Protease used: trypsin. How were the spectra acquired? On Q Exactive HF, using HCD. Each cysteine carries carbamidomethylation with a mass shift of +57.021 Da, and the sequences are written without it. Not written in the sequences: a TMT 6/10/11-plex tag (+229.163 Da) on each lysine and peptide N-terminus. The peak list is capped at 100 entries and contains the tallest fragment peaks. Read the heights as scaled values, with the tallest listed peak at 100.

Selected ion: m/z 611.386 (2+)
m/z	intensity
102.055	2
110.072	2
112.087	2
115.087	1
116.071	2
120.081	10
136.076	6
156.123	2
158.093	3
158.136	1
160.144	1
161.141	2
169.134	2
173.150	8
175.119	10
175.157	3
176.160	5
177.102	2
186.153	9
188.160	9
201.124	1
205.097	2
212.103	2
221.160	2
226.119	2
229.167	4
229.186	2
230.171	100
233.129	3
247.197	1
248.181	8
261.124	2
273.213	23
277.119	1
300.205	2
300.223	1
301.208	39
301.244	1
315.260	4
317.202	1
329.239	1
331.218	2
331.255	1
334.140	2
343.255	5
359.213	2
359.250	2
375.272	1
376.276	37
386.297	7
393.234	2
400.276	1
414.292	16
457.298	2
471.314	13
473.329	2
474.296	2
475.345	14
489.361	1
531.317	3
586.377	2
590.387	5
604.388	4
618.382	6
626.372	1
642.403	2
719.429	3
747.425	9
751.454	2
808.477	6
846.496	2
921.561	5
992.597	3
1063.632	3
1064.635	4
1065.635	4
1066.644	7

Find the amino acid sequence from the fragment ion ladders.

The precursor's neutral mass is 1220.757 Da, given m/z 611.386 and charge 2+.

The y ions, taken from the C-terminus, build up from water plus a proton (19.018):
y1 376.276: +357.258 = K(+229.16)
y2 475.345: +99.069 = V
y3 604.388: +129.043 = E
y4 751.454: +147.066 = F
y5 808.477: +57.023 = G
y6 921.561: +113.084 = L/I
Taking the last y ion from MH+ leaves 300.20 = A with the terminal +229.16

From a start of one proton (1.007), the b ions read from the N-terminal end:
b1 301.208: +300.201 = A with the terminal +229.16
b2 414.292: +113.084 = L/I
b3 471.314: +57.022 = G
b4 618.382: +147.068 = F
b5 747.425: +129.043 = E
b6 846.496: +99.071 = V
Gap from the last b ion to MH+ - H2O: 357.26 = K(+229.16)

For the matched peptide, ALGFEVK, the calculated mass is 1220.753 Da. The masses do not tell L from I, so that choice is not read from the ladders.

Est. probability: 99%
Interpreted peaks: 376.276 -> y1, 475.345 -> y2, 604.388 -> y3, 751.454 -> y4, 808.477 -> y5, 921.561 -> y6, 301.208 -> b1, 414.292 -> b2, 471.314 -> b3, 618.382 -> b4, 747.425 -> b5, 846.496 -> b6, 359.250 -> y1-17, 586.377 -> y3-18, 273.213 -> a1, 386.297 -> a2, 590.387 -> a4, 719.429 -> a5, 177.102 -> int GF-28, 205.097 -> int GF, 277.119 -> int FE, 334.140 -> int GFE, 102.055 -> imm. E, 120.081 -> imm. F, 230.171 -> intact tag